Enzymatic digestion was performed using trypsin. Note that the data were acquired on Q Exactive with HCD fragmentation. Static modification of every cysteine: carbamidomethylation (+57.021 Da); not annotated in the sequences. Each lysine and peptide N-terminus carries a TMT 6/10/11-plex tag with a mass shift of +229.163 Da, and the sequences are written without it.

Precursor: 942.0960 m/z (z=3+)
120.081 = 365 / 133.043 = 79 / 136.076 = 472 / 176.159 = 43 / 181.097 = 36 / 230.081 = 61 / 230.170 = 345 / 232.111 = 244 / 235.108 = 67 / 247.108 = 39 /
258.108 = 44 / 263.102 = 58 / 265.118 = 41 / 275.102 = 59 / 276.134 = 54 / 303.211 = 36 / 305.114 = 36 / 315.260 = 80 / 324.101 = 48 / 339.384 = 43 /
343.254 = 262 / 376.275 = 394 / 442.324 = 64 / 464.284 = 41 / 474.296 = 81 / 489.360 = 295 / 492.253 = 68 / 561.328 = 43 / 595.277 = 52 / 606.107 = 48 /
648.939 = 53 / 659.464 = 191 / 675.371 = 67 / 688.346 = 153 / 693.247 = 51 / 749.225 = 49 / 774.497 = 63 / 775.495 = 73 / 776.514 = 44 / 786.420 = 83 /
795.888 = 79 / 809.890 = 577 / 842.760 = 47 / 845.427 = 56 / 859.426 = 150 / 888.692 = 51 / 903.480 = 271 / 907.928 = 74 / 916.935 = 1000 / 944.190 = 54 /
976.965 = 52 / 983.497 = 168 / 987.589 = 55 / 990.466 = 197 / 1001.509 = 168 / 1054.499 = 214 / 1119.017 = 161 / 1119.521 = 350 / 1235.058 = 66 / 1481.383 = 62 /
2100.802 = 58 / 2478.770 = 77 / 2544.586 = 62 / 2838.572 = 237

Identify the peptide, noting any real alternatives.
LMSNLDSNRDNEVDFQEYCVF, probability 99%

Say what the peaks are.
120.081 = immonium F; 133.043 = immonium C(cam); 136.076 = immonium Y; 230.170 = cleaved tag; 235.108 = internal DF-CO; 258.108 = internal QE; 263.102 = internal DF; 276.134 = internal FQ; 315.260 = a1+; 324.101 = internal YC; 343.254 = b1+; 474.296 = b2+; 561.328 = b3+; 675.371 = b4+; 688.346 = b10++; 809.890 = b12++; 859.426 = b13++; 903.480 = b6+; 907.928 = b14-H2O++; 916.935 = b14++; 990.466 = b15++; 1054.499 = b16++; 1119.017 = b17++; 1119.521 = b17++ isotope

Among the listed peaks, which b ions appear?
b1, b2, b3, b4, b6, b10, b12, b13, b14, b15, b16 and b17.

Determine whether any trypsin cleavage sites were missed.
The sequence shows 1: after R9.